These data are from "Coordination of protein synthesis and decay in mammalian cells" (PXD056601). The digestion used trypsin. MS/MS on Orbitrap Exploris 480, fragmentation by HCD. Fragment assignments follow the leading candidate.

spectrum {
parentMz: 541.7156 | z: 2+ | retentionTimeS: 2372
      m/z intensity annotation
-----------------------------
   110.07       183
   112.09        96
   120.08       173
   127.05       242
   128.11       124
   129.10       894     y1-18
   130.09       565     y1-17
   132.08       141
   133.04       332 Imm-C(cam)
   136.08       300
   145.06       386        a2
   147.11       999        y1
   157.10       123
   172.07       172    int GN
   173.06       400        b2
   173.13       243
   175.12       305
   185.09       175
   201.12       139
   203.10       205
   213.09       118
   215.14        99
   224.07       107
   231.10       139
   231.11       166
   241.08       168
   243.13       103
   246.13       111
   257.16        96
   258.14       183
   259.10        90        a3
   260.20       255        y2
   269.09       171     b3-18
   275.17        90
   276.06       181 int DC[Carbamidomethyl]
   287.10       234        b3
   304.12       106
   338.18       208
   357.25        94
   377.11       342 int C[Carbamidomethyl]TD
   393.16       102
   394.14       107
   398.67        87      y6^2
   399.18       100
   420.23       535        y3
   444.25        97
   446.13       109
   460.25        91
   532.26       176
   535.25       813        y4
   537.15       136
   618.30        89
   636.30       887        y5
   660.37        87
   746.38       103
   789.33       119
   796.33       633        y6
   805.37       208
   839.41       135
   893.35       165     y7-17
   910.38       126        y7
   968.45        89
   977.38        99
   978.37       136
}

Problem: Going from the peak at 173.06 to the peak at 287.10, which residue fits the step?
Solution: gap=114.04; residue=asparagine (N); residue mass=114.04

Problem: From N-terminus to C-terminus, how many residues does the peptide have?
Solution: Residues: 9.

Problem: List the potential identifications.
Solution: DGNC[Carbamidomethyl]TDC[Carbamidomethyl]IK (99%)

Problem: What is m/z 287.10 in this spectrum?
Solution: m/z 287.10: b3, the first 3 residues (DGN), charge 1+.